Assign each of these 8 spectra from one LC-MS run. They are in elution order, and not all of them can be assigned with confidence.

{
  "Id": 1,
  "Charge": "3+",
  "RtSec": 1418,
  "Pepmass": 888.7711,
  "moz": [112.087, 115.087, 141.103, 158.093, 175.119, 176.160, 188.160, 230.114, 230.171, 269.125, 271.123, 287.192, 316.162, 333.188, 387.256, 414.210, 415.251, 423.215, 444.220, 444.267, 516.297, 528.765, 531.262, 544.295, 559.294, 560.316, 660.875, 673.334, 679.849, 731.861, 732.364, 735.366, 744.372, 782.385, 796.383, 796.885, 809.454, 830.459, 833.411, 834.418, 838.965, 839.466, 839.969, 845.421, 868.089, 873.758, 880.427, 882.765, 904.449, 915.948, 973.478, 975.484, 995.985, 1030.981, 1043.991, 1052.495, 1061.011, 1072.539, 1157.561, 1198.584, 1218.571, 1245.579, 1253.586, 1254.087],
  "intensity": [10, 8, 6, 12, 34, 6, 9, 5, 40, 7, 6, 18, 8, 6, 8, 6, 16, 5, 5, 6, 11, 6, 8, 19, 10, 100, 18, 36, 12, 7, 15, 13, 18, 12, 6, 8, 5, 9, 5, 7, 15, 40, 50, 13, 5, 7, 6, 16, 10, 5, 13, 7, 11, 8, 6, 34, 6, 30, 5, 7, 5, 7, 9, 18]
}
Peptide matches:
1) [TMT6plex]-GQEEATQTTMREPAATGDVQGTR picked at isotope +1, probability 99%
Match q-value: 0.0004
From protein: Xin actin-binding repeat-containing protein 1 (Xirp1, O70373)
Residues whose order the peaks leave open: T8-R11, G17-D18, V19-Q20, G21-T22
Fragment ions:
112.087: immonium R-NH3
158.093: y1-NH3
175.119: y1
230.114: internal TQ
230.171: intact tag
287.192: b1
316.162: y3-NH3
333.188: y3
387.256: a2
415.251: b2
444.220: y4-NH3
516.297: a3
544.295: b3
560.316: y5
673.334: b4
731.861: b11++
732.364: y7
744.372: b5
796.383: b12++
796.885: b12++ iso1
833.411: y8
834.418: y8 iso1
845.421: b6
880.427: b14++
882.765: parent-NH3+++
904.449: y9
915.948: b15++
973.478: b7
975.484: y10
995.985: y19++
1043.991: b18-NH3++
1052.495: b18++
1072.539: y11
1157.561: b9-H2O

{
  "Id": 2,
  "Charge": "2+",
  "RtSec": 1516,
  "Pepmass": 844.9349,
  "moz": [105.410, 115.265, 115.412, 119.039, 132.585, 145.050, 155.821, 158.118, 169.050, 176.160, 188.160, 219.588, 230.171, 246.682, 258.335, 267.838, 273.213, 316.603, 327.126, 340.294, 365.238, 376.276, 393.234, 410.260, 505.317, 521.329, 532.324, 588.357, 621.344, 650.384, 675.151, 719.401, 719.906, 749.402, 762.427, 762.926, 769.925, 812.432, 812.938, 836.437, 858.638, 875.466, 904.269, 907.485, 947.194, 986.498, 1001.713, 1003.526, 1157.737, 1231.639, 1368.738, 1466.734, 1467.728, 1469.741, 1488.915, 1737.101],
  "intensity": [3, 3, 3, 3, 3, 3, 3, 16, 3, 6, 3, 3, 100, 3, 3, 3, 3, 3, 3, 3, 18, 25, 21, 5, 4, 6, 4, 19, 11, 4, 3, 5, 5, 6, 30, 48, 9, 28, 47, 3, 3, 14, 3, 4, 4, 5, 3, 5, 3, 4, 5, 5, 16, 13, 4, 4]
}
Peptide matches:
1) [TMT6plex]-YK[Succinyl]QSAEM[Oxidation]EK[TMT6plex] picked at isotope +1, probability 90%
Residues whose order the peaks leave open: A5-M7
Fragment ions:
230.171: intact tag
365.238: a1
376.276: y1
393.234: b1
505.317: y2
588.357: y3-CH4SO
621.344: b2
749.402: b3
812.432: parent-CH4SO++
812.938: parent-CH4SO++ iso1
836.437: b4
875.466: y6-CH4SO
1003.526: y7-CH4SO
1231.639: y8-CH4SO

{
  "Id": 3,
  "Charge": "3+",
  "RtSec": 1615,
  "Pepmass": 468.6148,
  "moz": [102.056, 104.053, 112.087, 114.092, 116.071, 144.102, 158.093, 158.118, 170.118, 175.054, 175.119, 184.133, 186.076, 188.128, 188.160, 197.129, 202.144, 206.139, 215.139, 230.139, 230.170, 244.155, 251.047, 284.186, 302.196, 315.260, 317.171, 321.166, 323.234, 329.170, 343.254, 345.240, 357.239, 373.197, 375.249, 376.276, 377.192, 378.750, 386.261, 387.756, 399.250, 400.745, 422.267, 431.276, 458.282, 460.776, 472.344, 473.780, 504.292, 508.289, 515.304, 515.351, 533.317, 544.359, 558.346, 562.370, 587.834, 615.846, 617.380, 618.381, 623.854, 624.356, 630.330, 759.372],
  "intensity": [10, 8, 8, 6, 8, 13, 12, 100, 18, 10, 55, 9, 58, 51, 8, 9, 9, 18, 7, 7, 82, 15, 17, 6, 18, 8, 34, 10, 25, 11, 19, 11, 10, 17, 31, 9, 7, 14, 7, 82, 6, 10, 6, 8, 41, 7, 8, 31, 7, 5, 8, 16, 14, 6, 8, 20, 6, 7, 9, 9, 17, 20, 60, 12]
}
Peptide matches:
1) [TMT6plex]-LDGN[Deamidated]EIK[TMT6plex]R, probability 99%
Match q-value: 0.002
From protein: Fibromodulin (Fmod, P50608)
Residues whose order the peaks leave open: I6-K7
Fragment ions:
102.056: immonium E
112.087: immonium R-NH3
158.093: y1-NH3
175.119: y1
230.170: intact tag
315.260: a1
323.234: y3++
343.254: b1
378.750: y4-H2O++
387.756: y4++
458.282: b2
473.780: y6++
515.304: b3
515.351: y2-NH3
630.330: b4
759.372: b5

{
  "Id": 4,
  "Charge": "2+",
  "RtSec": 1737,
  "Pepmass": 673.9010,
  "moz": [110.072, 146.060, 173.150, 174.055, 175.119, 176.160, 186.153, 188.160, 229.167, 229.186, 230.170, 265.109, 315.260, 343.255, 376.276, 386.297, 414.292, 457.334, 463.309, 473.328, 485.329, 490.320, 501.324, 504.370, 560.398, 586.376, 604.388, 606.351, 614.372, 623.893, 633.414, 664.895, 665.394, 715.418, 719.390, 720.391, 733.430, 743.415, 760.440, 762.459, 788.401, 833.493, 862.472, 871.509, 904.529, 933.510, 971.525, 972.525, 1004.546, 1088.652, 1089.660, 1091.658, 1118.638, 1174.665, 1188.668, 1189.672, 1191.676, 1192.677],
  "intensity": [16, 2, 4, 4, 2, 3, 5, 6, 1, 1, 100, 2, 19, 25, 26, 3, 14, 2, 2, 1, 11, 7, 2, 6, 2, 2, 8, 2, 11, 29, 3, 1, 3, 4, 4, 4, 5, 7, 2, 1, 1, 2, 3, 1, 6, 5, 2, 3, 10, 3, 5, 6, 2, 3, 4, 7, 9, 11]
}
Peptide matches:
1) [TMT6plex]-IAAEEK[Succinyl]K[TMT6plex], probability 90%
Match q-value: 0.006
From protein: ATP synthase F(0) complex subunit e, mitochondrial (Atp5me, Q06185)
Residues whose order the peaks leave open: none
Fragment ions:
230.170: intact tag
315.260: a1
343.255: b1
376.276: y1
386.297: a2
414.292: b2
457.334: a3
485.329: b3
586.376: y2-H2O
604.388: y2
614.372: b4
664.895: parent-H2O++
665.394: parent-NH3++
715.418: y3-H2O
733.430: y3
743.415: b5
862.472: y4
933.510: y5
971.525: b6
1004.546: y6

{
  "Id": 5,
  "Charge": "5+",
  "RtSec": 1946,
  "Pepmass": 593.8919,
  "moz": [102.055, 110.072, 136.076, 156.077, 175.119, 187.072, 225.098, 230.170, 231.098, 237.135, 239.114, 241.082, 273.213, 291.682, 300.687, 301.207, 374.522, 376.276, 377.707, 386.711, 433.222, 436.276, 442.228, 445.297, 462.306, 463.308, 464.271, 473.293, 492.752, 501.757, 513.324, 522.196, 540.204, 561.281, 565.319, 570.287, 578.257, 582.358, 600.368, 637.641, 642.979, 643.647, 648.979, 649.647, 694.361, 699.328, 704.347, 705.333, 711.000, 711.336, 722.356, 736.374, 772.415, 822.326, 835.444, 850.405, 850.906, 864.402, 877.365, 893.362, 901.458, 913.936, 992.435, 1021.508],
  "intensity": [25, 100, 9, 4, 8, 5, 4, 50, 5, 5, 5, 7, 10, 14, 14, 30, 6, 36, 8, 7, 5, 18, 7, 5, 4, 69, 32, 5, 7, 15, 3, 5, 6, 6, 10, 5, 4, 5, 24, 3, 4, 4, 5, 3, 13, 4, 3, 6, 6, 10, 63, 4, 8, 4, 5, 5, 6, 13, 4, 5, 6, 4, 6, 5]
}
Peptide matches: unassigned

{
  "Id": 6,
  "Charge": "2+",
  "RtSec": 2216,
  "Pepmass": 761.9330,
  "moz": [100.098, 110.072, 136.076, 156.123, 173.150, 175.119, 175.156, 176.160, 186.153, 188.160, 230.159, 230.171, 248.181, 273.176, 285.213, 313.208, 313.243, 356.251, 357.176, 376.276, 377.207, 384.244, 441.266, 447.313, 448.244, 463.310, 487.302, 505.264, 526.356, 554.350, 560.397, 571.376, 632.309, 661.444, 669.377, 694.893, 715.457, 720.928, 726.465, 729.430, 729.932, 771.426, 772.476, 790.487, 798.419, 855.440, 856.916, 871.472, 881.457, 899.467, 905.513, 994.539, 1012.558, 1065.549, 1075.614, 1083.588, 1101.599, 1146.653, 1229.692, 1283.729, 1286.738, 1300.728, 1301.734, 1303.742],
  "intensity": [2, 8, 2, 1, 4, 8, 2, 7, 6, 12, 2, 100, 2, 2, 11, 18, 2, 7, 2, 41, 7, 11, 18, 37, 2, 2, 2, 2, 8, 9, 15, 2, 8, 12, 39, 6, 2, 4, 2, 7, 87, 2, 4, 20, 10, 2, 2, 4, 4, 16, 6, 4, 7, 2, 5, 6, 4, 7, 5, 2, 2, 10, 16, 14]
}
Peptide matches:
1) [TMT6plex]-M[Oxidation]AGLDETIAK[TMT6plex], probability 99%
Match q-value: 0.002
Residues whose order the peaks leave open: none
Fragment ions:
230.171: intact tag
357.176: internal AGLD
376.276: y1
377.207: b1
384.244: b2-CH4SO
441.266: b3-CH4SO
447.313: y2
448.244: b2
505.264: b3
554.350: b4-CH4SO
560.397: y3
661.444: y4
669.377: b5-CH4SO
729.932: parent-CH4SO++
772.476: y5-H2O
790.487: y5
798.419: b6-CH4SO
899.467: b7-CH4SO
905.513: y6
1012.558: b8-CH4SO
1075.614: y8
1083.588: b9-CH4SO
1146.653: y9

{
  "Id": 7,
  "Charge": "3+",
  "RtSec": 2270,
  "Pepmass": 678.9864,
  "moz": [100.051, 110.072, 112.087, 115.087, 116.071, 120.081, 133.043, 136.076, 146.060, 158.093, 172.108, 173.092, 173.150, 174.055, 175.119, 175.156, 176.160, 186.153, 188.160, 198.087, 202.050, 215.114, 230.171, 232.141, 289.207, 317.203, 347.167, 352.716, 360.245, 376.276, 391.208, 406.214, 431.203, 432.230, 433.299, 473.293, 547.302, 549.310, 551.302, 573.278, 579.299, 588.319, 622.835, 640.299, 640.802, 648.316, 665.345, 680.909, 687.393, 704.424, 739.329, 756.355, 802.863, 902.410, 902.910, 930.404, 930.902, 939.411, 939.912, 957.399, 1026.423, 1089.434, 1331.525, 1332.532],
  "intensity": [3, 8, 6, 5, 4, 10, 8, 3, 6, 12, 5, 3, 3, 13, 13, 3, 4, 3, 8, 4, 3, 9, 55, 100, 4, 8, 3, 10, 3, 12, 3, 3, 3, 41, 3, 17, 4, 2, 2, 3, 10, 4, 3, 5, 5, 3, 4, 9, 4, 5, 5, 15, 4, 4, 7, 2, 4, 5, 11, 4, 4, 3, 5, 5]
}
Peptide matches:
1) [TMT6plex]-SDFC[Carbamidomethyl]W[Dioxidation]C[Carbamidomethyl]VDK[TMT6plex]DGR, probability 90%
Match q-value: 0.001
Residues whose order the peaks leave open: C6-D8
Fragment ions:
112.087: immonium R-NH3
120.081: immonium F
133.043: immonium C(cam)
158.093: y1-NH3
175.119: y1
215.114: y2-NH3
230.171: intact tag
232.141: y2
289.207: a1
317.203: b1
347.167: y3
352.716: y4++
432.230: b2
473.293: internal DK[TMT6plex]
551.302: a3
579.299: b3
588.319: internal DK[TMT6plex]D
640.299: y8-NH3++
640.802: y8-NH3++ iso1
687.393: y4-NH3
704.424: y4
739.329: b4
902.410: b10++
902.910: b10++ iso1
957.399: b5
1331.525: b8
1332.532: b8 iso1

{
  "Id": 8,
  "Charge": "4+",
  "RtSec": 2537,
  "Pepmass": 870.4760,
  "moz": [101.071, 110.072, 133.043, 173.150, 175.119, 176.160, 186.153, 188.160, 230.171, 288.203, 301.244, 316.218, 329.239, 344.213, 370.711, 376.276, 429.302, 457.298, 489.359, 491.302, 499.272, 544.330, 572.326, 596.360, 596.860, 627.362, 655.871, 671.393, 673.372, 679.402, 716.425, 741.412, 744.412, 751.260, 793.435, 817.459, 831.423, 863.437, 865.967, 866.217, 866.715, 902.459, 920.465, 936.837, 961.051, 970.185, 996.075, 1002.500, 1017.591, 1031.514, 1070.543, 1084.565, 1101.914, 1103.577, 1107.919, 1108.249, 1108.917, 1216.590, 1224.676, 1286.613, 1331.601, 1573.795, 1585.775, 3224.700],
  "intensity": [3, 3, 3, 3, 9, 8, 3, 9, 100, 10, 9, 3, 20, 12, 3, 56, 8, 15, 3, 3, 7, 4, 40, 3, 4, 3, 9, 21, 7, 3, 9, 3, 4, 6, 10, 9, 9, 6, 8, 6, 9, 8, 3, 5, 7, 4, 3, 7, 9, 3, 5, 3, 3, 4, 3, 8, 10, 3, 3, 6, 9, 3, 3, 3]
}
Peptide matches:
1) [TMT6plex]-VQDVC[Carbamidomethyl]AQGEDILNK[TMT6plex]EETQNK[TMT6plex]DK[TMT6plex] picked at isotope +1, probability 99%
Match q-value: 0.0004
From protein: Spectrin alpha chain, erythrocytic 1 (Spta1, P08032)
Residues whose order the peaks leave open: G8-E9, N13-E16, T17-K20
Fragment ions:
101.071: immonium Q
133.043: immonium C(cam)
230.171: intact tag
301.244: a1
329.239: b1
376.276: y1
429.302: a2
457.298: b2
491.302: y2
544.330: a3
572.326: b3
596.360: y6++
596.860: y6++ iso1
671.393: b4
716.425: y12+++
831.423: b5
865.967: parent-NH3++++
866.217: parent-NH3++++ iso1
902.459: b6
961.051: y10++
1017.591: y11++
1216.590: b9
1224.676: y15++
1331.601: b10

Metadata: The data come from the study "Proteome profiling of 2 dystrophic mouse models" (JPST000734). Taxonomy: Mus musculus. Sample conditions: strain: C57BL/6 background; material: tibialis anterior muscle; health: mixed: healthy and Duchenne muscular dystrophy models; time: 80 weeks of age; multiplexed genotypes: wild type, mdx, mdx52 (3 mice each); fraction: IEF fraction 38. Proteins were digested with trypsin. The spectra come from Q Exactive, and fragmentation was by HCD.